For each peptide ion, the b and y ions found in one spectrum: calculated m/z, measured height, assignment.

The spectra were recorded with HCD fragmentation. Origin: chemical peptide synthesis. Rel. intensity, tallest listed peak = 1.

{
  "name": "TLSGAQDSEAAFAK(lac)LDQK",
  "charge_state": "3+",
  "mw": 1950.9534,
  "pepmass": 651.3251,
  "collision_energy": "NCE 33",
  "MZ": [147.113, 215.139, 275.171, 390.198, 673.315, 703.398, 774.436, 921.504, 992.541],
  "y": [1.000, 0.558, 0.233, 0.255, 0.139, 0.266, 0.323, 0.291, 0.187],
  "ann": ["y1", "b2", "y2", "y3", "b7", "y5", "y6", "y7", "y8"]
}

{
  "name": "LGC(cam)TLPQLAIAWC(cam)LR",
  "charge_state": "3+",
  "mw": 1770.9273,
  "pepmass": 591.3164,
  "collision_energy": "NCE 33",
  "MZ": [171.113, 175.119, 288.203, 317.660, 331.143, 432.191, 448.234, 545.275, 614.337, 634.313, 642.328, 705.350, 770.387, 818.434, 883.471, 889.471, 954.508, 1002.555, 1130.614, 1227.667],
  "y": [0.061, 0.227, 0.088, 0.020, 0.065, 0.063, 0.225, 0.295, 0.059, 0.695, 0.057, 1.000, 0.474, 0.802, 0.090, 0.531, 0.104, 0.222, 0.042, 0.078],
  "ann": ["b2", "y1", "y2", "y4++", "b3", "b4", "y3", "b5", "y10++", "y4", "b6", "y5", "b7", "y6", "b8", "y7", "b9", "y8", "y9", "y10"]
}

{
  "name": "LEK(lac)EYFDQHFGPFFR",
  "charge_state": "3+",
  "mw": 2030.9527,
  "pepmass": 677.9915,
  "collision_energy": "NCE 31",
  "MZ": [175.119, 243.134, 322.187, 443.250, 454.232, 469.256, 518.262, 566.309, 572.293, 575.775, 623.330, 649.309, 730.841, 770.398, 795.362, 895.420, 907.457, 959.942, 1035.516, 1150.543, 1297.611, 1460.675, 1589.717],
  "y": [1.000, 0.512, 0.015, 0.097, 0.171, 0.031, 0.014, 0.225, 0.040, 0.060, 0.919, 0.194, 0.975, 0.922, 0.345, 0.483, 0.652, 0.044, 0.148, 0.245, 0.136, 0.041, 0.021],
  "ann": ["y1", "b2", "y2", "b3", "y7++", "y3", "y8++", "y4", "b4", "y9++", "y5", "y10++", "y11++", "y6", "y12++", "y13++", "y7", "y14++", "y8", "y9", "y10", "y11", "y12"]
}

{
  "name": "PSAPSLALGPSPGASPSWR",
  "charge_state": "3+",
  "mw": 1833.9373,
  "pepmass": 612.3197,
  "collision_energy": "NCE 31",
  "MZ": [175.119, 185.092, 256.129, 316.661, 361.198, 429.217, 440.214, 448.230, 472.733, 521.259, 545.283, 553.298, 606.312, 624.335, 632.315, 703.352, 737.419, 741.889, 760.374, 794.441, 857.426, 944.458, 978.525, 1041.511, 1075.578, 1098.533, 1211.617],
  "y": [0.423, 0.262, 0.143, 0.009, 0.026, 1.000, 0.090, 0.064, 0.049, 0.106, 0.423, 0.203, 0.198, 0.361, 0.274, 0.235, 0.129, 0.015, 0.529, 0.100, 0.821, 0.151, 0.045, 0.252, 0.006, 0.138, 0.047],
  "ann": ["y1", "b2", "b3", "y5++", "y2", "y8++", "b5", "y3", "y9++", "y10++", "y4", "b6", "y12++", "b7", "y5", "y6", "b8", "y15++", "y7", "b9", "y8", "y9", "b11", "y10", "b12", "y11", "y12"]
}

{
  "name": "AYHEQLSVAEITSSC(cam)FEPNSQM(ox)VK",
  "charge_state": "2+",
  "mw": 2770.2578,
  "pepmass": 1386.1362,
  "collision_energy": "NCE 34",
  "MZ": [147.113, 246.181, 372.167, 501.209, 629.268, 742.352, 829.384, 928.452, 999.489, 1128.532],
  "y": [0.096, 0.089, 1.000, 0.809, 0.773, 0.462, 0.165, 0.112, 0.116, 0.139],
  "ann": ["y1", "y2", "b3", "b4", "b5", "b6", "b7", "b8", "b9", "b10"]
}

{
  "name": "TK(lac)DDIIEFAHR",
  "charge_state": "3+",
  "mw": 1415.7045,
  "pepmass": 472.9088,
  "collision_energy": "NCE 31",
  "MZ": [156.593, 175.119, 192.111, 265.645, 266.616, 302.171, 312.178, 330.167, 383.215, 386.709, 417.198, 443.251, 444.221, 500.764, 530.283, 532.225, 558.278, 645.309, 658.336, 659.326, 758.393, 772.410, 885.494, 887.436, 1000.521],
  "y": [0.036, 1.000, 0.053, 0.112, 0.004, 0.205, 0.162, 0.066, 0.485, 0.060, 0.071, 0.074, 0.018, 0.004, 0.506, 0.349, 0.026, 0.247, 0.041, 0.794, 0.014, 0.125, 0.002, 0.005, 0.010],
  "ann": ["y2++", "y1", "y3++", "y4++", "b4++", "b2", "y2", "y5++", "y3", "y6++", "b3", "y7++", "b7++", "y8++", "y4", "b4", "y9++", "b5", "y10++", "y5", "b6", "y6", "y7", "b7", "y8"]
}

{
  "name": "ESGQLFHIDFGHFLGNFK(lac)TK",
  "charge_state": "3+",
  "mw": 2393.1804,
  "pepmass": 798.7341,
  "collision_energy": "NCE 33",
  "MZ": [147.113, 217.082, 248.160, 298.176, 402.162, 448.277, 514.246, 515.246, 582.314, 595.345, 610.825, 662.314, 684.359, 684.820, 709.388, 741.872, 758.354, 766.409, 798.414, 799.373, 866.944, 879.493, 900.429, 912.457, 940.478, 973.963, 997.020, 1026.562, 1027.484, 1089.560, 1163.621, 1174.553, 1220.642, 1231.574, 1367.711, 1482.738, 1595.822],
  "y": [0.233, 0.143, 0.368, 0.037, 0.168, 0.330, 0.063, 0.385, 0.228, 0.191, 0.037, 0.292, 0.194, 0.191, 0.093, 0.137, 0.041, 1.000, 0.290, 0.095, 0.437, 0.946, 0.057, 0.110, 0.369, 0.053, 0.160, 0.810, 0.091, 0.061, 0.072, 0.073, 0.133, 0.337, 0.137, 0.226, 0.088],
  "ann": ["y1", "b2", "y2", "y4++", "b4", "y3", "b9++", "b5", "y9++", "y4", "y10++", "b6", "y11++", "b12++", "y5", "y12++", "b13++", "y6", "y13++", "b7", "y14++", "y7", "b16++", "b8", "y15++", "b17++", "y16++", "y8", "b9", "y18++", "y9", "b10", "y10", "b11", "y11", "y12", "y13"]
}

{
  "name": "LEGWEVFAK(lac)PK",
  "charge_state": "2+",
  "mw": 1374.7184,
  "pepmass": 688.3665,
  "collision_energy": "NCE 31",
  "MZ": [147.113, 243.134, 244.166, 300.155, 331.697, 444.282, 486.235, 515.319, 567.303, 615.277, 662.387, 714.346, 761.456, 861.414, 890.498, 1076.578, 1132.567, 1133.599, 1262.642],
  "y": [0.151, 0.858, 1.000, 0.404, 0.027, 0.457, 0.176, 0.363, 0.009, 0.104, 0.803, 0.052, 0.559, 0.169, 0.730, 0.102, 0.014, 0.639, 0.110],
  "ann": ["y1", "b2", "y2", "b3", "y5++", "y3", "b4", "y4", "y9++", "b5", "y5", "b6", "y6", "b7", "y7", "y8", "b9", "y9", "y10"]
}